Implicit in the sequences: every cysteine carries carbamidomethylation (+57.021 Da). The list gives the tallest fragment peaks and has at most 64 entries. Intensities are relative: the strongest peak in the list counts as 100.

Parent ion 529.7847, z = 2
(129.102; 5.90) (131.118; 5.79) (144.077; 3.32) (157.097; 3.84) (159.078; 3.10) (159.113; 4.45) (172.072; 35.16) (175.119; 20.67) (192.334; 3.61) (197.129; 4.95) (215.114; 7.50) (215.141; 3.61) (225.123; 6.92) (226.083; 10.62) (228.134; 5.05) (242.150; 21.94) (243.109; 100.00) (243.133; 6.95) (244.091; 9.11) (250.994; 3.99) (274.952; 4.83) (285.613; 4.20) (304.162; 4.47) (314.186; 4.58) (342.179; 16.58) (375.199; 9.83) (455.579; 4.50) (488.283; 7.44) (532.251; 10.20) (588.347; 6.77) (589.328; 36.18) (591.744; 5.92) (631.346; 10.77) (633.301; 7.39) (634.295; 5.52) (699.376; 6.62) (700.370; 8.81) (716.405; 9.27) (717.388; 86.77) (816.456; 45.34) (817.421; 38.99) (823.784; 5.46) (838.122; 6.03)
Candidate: NGAVQTIAQ(+0.98)R
Match confidence: high, 99%
PTMs: deamidation on Q9
Calculated monoisotopic mass: 1057.5516 Da
Mass error: +3.0 ppm
Bonds covered: 8 of 9
Protein: Small ribosomal subunit protein uS5m (MRPS5, P82675)
Residues: 151-160
Stretches of unproven order: N1-G2
Annotated peaks: a2 at 144.077, b2 at 172.072, y1 at 175.119, internal-TI-H2O at 197.129, a3 at 215.114, internal-TI at 215.141, b3-NH3 at 226.083, internal-VQ at 228.134, b3 at 243.109, y2 at 304.162, b4 at 342.179, y3 at 375.199, y4 at 488.283, y5 at 589.328, y6-H2O at 699.376, y6 at 717.388, y7 at 816.456

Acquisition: Taxon: Homo sapiens. Protease: trypsin. The fragmentation method was HCD.